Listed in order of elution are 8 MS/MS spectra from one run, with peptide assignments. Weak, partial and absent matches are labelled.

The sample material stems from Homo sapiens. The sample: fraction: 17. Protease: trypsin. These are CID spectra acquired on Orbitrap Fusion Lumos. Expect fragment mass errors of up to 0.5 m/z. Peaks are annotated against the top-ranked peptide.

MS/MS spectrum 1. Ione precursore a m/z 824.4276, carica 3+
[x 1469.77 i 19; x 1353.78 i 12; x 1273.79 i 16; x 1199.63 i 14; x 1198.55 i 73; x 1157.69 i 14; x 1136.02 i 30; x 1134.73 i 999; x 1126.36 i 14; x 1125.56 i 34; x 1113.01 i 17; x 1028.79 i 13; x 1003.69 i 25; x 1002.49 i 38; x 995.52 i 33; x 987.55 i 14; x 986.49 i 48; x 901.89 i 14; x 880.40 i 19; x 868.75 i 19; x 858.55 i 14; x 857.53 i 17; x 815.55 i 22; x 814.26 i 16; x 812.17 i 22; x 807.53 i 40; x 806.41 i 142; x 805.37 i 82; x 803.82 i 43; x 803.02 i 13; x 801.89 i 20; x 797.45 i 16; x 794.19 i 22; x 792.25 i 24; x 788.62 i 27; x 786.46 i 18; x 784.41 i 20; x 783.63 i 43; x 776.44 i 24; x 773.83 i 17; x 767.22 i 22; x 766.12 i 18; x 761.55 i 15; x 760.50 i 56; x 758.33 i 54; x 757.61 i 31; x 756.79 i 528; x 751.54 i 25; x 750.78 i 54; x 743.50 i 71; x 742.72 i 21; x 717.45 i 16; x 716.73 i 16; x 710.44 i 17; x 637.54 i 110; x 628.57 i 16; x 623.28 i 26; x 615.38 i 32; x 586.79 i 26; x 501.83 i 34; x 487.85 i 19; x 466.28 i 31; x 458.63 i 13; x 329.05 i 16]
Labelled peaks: -
First choice: unknown

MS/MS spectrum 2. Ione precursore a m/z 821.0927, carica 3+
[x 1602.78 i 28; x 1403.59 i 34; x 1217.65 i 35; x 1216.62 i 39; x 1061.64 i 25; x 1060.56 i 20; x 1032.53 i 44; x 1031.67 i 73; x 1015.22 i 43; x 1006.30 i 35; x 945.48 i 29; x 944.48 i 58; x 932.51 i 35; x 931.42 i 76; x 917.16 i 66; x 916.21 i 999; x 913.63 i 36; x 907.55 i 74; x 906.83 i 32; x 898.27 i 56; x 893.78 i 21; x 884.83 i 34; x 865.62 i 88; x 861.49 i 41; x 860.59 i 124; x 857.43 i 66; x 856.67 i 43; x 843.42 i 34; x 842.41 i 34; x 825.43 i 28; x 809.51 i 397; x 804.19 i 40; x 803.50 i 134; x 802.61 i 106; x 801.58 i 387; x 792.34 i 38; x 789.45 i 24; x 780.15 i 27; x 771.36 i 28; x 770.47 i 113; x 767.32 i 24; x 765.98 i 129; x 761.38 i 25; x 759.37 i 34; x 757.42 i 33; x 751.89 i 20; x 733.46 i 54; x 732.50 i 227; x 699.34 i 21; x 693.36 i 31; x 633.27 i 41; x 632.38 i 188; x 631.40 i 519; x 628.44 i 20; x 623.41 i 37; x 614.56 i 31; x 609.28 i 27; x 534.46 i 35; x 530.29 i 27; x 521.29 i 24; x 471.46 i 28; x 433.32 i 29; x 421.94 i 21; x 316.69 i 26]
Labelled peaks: 433.32 (y2); 534.46 (y3); 631.40 (y4); 732.50 (y5); 860.59 (y6); 931.42 (y7); 1060.56 (y8); 623.41 (y10²⁺); 759.37 (y13²⁺); 628.44 (b4); 699.34 (b5); 770.47 (b6); 857.43 (b7); 944.48 (b8); 1031.67 (b9); 1216.62 (b11); 765.98 (b14²⁺); 801.58 (b15²⁺); 865.62 (b16²⁺); 916.21 (b17²⁺); 1015.22 (b19²⁺); 842.41 (y6-H2O); 913.63 (y7-H2O); 632.38 (y4+i); 733.46 (y5+i); 771.36 (b6+i); 861.49 (y6+i); 932.51 (y7+i); 945.48 (b8+i); 1032.53 (b9+i); 1217.65 (b11+i)
First choice: (tmt)-AAQQAASSSGQGQQ(deam)AQTPTGK(tmt) - toss-up, 45%; else (tmt)-AAQQAASSSGQ(deam)GQQAQTPTGK(tmt) - long shot, 25%; else (tmt)-AAQQAASSSGQGQ(deam)QAQTPTGK(tmt) - long shot, 25%
Too few site-determining ions to place the modification firmly.

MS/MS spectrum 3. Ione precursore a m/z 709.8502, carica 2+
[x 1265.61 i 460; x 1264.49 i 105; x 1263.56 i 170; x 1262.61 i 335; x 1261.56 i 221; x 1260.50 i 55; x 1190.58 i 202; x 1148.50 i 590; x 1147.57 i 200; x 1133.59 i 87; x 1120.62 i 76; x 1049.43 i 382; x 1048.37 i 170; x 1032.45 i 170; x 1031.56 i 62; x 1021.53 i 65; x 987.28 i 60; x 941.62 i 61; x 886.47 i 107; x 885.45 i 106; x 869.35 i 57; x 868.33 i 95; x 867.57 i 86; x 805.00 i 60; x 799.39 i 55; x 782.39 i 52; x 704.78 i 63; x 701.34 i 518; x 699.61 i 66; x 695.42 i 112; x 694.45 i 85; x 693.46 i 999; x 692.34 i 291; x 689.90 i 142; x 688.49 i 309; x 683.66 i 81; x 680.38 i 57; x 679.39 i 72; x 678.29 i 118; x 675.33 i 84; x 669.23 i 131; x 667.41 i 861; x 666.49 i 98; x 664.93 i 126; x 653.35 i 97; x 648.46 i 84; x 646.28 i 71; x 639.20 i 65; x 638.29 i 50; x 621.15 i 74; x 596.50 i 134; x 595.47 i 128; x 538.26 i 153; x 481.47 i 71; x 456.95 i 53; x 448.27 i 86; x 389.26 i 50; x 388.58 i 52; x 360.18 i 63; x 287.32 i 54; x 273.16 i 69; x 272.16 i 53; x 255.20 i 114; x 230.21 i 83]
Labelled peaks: 272.16 (y2); 868.33 (y7); 1031.56 (y8); 287.32 (b1); 638.29 (b4); 885.45 (b6); 1048.37 (b7); 1147.57 (b8); 255.20 (y2-NH3); 360.18 (a2); 869.35 (y7+i)
First choice: (tmt)-GTYSC(cam)SYVPR - very likely, 90%
PTMs: a TMT 6/10/11-plex tag on the N-terminus and carbamidomethylation on C5
Explained intensity: 10%
Cleavages seen: 7 of 9

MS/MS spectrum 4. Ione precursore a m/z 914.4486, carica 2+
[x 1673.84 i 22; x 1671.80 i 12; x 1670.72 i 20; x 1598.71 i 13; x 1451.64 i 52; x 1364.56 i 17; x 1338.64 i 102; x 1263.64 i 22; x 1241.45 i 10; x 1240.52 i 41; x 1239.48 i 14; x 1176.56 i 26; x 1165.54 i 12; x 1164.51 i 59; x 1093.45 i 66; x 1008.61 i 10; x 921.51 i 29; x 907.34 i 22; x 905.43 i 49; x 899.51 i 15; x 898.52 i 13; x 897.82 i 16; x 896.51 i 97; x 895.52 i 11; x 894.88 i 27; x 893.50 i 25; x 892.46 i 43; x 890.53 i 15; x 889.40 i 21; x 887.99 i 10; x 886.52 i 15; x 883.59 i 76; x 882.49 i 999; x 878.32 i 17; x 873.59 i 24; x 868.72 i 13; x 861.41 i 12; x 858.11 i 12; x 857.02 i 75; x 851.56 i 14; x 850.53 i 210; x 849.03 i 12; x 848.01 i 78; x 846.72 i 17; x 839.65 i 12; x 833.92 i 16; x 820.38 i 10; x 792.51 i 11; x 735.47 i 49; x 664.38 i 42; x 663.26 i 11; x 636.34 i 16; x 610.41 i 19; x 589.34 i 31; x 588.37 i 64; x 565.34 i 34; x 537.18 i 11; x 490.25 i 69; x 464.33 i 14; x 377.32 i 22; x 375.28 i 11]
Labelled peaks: 490.25 (y4); 907.34 (y9); 1093.45 (y11); 1164.51 (y12); 1263.64 (y13); 1451.64 (y15); 377.32 (b1); 565.34 (b3); 664.38 (b4); 735.47 (b5); 921.51 (b7); 1338.64 (b12); 848.01 (b15²⁺); 588.37 (y5-NH3); 889.40 (y9-H2O); 905.43 (parent-H2O²⁺); 589.34 (y5-NH3+i); 890.53 (y9-H2O+i); 1165.54 (y12+i)
First choice: (tmt)-FSTVAGESGSADTVRD - near certain, 99%
PTMs: a TMT 6/10/11-plex tag on the N-terminus
Explained intensity: 29%
Cleavages seen: 7 of 15

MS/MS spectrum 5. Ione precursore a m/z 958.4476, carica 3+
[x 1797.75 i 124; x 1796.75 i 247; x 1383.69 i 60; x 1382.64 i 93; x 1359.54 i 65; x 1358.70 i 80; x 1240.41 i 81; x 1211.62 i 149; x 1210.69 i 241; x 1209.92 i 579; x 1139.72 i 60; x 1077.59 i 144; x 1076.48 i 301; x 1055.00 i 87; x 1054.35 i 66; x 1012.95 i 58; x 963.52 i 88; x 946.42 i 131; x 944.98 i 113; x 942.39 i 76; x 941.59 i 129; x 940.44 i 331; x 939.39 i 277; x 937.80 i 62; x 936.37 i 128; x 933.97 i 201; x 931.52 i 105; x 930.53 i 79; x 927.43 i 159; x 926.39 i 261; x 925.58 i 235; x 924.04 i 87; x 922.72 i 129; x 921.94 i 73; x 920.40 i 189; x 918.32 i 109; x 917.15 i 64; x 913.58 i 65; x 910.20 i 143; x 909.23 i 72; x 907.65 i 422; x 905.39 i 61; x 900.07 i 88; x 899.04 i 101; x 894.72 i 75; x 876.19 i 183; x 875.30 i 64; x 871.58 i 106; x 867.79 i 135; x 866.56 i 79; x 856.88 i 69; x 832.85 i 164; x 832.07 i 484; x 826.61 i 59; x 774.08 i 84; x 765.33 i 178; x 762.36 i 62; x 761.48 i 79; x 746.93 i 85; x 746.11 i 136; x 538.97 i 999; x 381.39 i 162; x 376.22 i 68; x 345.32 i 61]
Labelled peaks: 376.22 (y1); 765.33 (y5); 963.52 (y7); 1382.64 (y11); 1796.75 (y15); 899.04 (y15²⁺); 1012.95 (y17²⁺); 761.48 (b4); 381.39 (b4²⁺); 1076.48 (b7); 538.97 (b7²⁺); 746.11 (b11²⁺); 832.07 (b13²⁺); 875.30 (b14²⁺); 1054.35 (b17²⁺); 946.42 (y7-NH3 or b15-H2O²⁺); 1077.59 (b7+i); 1383.69 (y11+i); 1797.75 (y15+i)
First choice: (tmt)-YRPDSLDGPMEGDSC(cam)PTGNSMK(tmt) as its M+1 isotope - near certain, 99%
PTMs: a TMT 6/10/11-plex tag on the N-terminus, carbamidomethylation on C15 and a TMT 6/10/11-plex tag on K22
Explained intensity: 37%
Cleavages seen: 9 of 21

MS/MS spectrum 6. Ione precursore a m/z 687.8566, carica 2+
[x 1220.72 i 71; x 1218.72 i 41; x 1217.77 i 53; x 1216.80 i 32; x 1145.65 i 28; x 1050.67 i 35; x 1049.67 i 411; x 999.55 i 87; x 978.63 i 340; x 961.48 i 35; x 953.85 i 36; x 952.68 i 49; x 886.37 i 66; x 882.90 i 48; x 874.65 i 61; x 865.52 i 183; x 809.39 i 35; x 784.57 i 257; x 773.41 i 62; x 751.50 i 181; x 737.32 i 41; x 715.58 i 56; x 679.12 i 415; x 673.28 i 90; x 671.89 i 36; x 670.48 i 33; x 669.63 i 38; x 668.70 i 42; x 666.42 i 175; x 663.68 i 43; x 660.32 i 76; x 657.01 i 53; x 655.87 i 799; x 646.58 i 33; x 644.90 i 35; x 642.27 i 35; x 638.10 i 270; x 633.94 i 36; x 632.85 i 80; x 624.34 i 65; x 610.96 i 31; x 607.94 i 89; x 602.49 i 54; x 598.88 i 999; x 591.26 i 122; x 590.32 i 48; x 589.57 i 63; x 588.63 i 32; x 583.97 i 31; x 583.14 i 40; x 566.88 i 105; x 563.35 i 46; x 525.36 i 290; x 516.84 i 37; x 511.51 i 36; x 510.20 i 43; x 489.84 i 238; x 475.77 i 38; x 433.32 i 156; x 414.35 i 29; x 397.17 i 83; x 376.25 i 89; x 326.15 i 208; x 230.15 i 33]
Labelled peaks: 326.15 (y2); 397.17 (y3); 510.20 (y4); 624.34 (y5); 737.32 (y6); 961.48 (y8); 414.35 (b2); 751.50 (b5); 376.25 (b5²⁺); 865.52 (b6); 433.32 (b6²⁺); 978.63 (b7); 489.84 (b7²⁺); 1049.67 (b8); 525.36 (b8²⁺); 598.88 (b9²⁺); 679.12 (parent-H2O²⁺); 1050.67 (b8+i)
First choice: (tmt)-LASHLNLAM(ox)C(cam) - near certain, 99%
PTMs: a TMT 6/10/11-plex tag on the N-terminus, oxidation on M9 and carbamidomethylation on C10
Explained intensity: 51%
Cleavages seen: 7 of 9

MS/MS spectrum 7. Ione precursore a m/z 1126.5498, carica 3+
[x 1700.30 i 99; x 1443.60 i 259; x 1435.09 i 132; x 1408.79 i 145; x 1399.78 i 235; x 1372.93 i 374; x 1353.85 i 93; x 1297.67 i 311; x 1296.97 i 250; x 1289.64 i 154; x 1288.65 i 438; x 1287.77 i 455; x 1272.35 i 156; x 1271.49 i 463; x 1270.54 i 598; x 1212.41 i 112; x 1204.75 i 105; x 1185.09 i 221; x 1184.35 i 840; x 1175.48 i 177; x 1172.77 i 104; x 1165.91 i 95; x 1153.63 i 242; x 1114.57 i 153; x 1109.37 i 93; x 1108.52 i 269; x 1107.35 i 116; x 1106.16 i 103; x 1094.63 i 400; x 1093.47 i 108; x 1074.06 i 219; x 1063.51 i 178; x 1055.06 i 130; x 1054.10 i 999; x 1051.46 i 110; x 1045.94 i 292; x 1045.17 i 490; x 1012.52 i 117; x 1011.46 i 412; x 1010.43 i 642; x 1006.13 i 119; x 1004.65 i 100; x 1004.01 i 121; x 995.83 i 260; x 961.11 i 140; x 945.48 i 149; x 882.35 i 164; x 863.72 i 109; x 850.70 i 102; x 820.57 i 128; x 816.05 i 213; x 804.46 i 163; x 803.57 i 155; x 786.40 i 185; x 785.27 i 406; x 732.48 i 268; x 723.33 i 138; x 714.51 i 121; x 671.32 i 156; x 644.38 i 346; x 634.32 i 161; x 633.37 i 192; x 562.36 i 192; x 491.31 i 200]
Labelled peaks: 491.31 (y2); 562.36 (y3); 633.37 (y4); 732.48 (y5); 803.57 (y6); 945.48 (y8); 644.38 (y12²⁺); 723.33 (y14²⁺); 816.05 (y17²⁺); 1054.10 (y21²⁺); 1184.35 (y23²⁺); 1296.97 (y25²⁺); 1353.85 (y26²⁺); 671.32 (b3); 785.27 (b4); 882.35 (b5); 1010.43 (b6); 1107.35 (b7); 1270.54 (b8); 1165.91 (b20²⁺); 1372.93 (b25²⁺); 1443.60 (b27²⁺); 714.51 (y14-H2O²⁺ or y5-H2O); 1045.17 (b17²⁺ or y21-H2O²⁺); 1287.77 (y12 or b23²⁺); 786.40 (b4+i); 1011.46 (b6+i); 1271.49 (b8+i)
First choice: (tmt)-DYYNPQPYPSYEGGAGTPSGTAAAVAADK(tmt) as its M+1 isotope - very likely, 95%
PTMs: a TMT 6/10/11-plex tag on the N-terminus and a TMT 6/10/11-plex tag on K29
Explained intensity: 59%
Cleavages seen: 16 of 28

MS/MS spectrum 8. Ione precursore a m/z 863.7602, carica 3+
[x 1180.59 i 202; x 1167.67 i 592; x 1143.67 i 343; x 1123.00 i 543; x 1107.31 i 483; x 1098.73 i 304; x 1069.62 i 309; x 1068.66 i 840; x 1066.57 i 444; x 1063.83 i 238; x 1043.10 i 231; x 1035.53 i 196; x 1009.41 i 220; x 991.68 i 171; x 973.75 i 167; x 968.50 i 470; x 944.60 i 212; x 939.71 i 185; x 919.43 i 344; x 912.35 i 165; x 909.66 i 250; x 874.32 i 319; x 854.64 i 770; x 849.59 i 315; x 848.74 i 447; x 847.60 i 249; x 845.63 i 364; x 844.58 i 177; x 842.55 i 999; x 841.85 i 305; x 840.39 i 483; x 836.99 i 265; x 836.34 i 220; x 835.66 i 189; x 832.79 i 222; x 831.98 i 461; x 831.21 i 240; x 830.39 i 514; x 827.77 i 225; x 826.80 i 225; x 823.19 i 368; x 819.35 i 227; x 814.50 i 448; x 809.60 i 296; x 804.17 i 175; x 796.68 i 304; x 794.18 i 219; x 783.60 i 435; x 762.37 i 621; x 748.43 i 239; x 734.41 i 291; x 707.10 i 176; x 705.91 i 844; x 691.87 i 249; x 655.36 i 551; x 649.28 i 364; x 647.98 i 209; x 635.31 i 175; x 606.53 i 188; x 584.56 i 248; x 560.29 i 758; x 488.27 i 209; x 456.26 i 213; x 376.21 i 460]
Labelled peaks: 376.21 (y1); 606.53 (y3); 734.41 (y4); 919.43 (y6); 1066.57 (y7); 840.39 (y12²⁺); 1123.00 (y17²⁺); 1009.41 (b7); 649.28 (b9²⁺); 705.91 (b10²⁺); 762.37 (b11²⁺); 836.34 (b12²⁺); 1043.10 (b16²⁺); 1107.31 (b17²⁺); 488.27 (y2-NH3)
First choice: (tmt)-DPDDHTVC(triox)HLLFANQTEK(tmt) - very likely, 85%
PTMs: a TMT 6/10/11-plex tag on the N-terminus, trioxidation on C8 and a TMT 6/10/11-plex tag on K18
Explained intensity: 27%
Cleavages seen: 11 of 17